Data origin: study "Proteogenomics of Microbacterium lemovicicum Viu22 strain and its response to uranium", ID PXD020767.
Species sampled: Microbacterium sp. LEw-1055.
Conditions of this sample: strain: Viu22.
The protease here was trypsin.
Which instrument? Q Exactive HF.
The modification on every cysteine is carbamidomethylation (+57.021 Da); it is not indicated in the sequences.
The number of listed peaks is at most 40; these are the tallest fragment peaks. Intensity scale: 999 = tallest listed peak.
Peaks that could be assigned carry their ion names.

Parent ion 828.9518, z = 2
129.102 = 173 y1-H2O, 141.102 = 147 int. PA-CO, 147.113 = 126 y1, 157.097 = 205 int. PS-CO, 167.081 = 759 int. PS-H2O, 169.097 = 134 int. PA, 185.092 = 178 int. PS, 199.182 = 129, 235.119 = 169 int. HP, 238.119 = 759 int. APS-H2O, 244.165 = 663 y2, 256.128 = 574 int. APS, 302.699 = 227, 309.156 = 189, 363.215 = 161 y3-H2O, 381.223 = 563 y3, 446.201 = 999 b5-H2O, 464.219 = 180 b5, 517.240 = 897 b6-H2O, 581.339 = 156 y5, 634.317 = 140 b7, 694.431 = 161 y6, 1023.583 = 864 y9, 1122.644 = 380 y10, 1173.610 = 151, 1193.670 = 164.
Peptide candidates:
1. [Gln->pyro-Glu]-QPAPSAVSEILTVHPK (prob. 0.98)
Mods: cyclisation to pyroglutamate on the N-terminus
Formula: C75H121N19O23
Calculated monoisotopic mass: 1655.8883 Da
Error: +0.5 ppm
Bond coverage: 8 of 15
Order not fixed by the main ion series: Q1-S5, S8-I10, T12-V13